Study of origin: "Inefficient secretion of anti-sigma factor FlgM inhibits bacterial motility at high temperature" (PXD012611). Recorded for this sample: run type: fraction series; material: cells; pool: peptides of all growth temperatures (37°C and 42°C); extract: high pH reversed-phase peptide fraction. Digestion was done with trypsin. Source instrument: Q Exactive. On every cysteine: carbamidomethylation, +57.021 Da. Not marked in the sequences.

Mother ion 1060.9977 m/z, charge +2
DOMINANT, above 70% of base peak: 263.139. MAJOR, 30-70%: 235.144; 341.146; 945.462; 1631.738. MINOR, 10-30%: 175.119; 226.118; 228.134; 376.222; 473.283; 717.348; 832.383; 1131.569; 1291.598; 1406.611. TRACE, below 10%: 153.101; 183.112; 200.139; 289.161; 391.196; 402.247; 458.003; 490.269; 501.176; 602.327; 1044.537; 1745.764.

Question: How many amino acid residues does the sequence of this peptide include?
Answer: 18 residues long.

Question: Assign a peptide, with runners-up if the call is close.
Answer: VYLNPQDCSVIN(deam)DEALNR, probability 99%

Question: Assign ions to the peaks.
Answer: 175.119 y1; 200.139 internal-LN-CO; 226.118 internal-PQ; 228.134 internal-LN; 235.144 a2; 263.139 b2; 289.161 y2; 341.146 internal-PQD; 376.222 b3; 391.196 internal-YLN; 402.247 y3; 473.283 y4; 490.269 b4; 501.176 internal-PQDC; 602.327 y5; 717.348 y6; 832.383 y7; 945.462 y8; 1044.537 y9; 1131.569 y10; 1291.598 y11; 1406.611 y12; 1631.738 y14; 1745.764 y15

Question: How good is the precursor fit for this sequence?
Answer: Referenced to the computed m/z of 1060.9995, the error is -1.7 ppm.

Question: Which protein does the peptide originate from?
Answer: Putative glucose-6-phosphate 1-epimerase (yeaD, P39173), residues 210 to 227.

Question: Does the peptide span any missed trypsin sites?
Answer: None.

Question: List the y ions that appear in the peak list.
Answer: y1, y2, y3, y4, y5, y6, y7, y8, y9, y10, y11, y12, y14 and y15.